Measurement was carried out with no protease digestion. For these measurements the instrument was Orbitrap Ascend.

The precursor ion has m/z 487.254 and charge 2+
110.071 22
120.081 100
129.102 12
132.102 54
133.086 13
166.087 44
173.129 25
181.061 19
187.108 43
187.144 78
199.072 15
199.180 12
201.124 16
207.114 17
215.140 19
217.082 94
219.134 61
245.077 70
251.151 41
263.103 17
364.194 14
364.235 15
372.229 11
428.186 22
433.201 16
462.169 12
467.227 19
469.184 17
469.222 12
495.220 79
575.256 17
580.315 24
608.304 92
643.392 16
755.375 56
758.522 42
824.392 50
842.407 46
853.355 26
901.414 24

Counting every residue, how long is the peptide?
The peptide is 8 residues long.

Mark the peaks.
* 110.07 = imm(H)
* 120.08 = imm(F)
* 132.10 = y1
* 201.12 = y2-18
* 217.08 = a2
* 219.13 = y2
* 245.08 = b2
* 251.15 = int. LH
* 364.24 = int. LHL
* 467.23 = a4
* 495.22 = b4
* 608.30 = b5
* 755.38 = b6
* 824.39 = b7-18
* 842.41 = b7

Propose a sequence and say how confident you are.
DELHLFSL
Match probability: 0.99